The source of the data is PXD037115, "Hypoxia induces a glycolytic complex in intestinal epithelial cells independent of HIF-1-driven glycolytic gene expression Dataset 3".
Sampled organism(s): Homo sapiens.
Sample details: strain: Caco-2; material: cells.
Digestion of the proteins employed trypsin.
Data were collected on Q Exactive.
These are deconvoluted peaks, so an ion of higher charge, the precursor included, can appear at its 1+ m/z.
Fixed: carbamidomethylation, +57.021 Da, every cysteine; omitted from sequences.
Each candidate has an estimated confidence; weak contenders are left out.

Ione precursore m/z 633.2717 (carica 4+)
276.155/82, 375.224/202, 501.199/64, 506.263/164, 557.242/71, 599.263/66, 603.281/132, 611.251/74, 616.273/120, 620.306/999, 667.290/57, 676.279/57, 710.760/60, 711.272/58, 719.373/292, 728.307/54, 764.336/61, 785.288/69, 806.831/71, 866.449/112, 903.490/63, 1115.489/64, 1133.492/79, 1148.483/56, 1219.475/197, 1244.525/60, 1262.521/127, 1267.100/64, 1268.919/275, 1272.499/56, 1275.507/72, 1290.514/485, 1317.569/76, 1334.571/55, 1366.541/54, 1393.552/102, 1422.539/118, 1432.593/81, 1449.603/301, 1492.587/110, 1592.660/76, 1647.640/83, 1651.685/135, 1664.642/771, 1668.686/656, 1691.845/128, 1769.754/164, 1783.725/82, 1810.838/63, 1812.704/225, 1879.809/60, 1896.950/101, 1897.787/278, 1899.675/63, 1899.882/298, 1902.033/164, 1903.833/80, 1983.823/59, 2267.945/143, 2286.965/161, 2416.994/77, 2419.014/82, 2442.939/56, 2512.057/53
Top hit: IMQSSSEVGYDAMAGDFVNMVEK, carrying a sodium ion in place of a proton (+21.982 Da) at an undetermined site
ID confidence: probable
Identified fragments:
- y5, 620.306
- b16, 1664.642
- y15, 1668.686
- b12, 1290.514
- y6, 719.373
- y3, 375.224
- b11, 1219.475
- y4, 506.263
- y21-H2O, 2267.945
- y15-NH3, 1651.685
- y5-NH3, 603.281
- a12, 1262.521
- b6-H2O, 616.273
- y7, 866.449
- b14, 1492.587
- b16-NH3, 1647.640
- y2, 276.155
- y22, 2416.994
- y17-NH3, 1879.809
- y18, 1983.823
- b12-H2O, 1272.499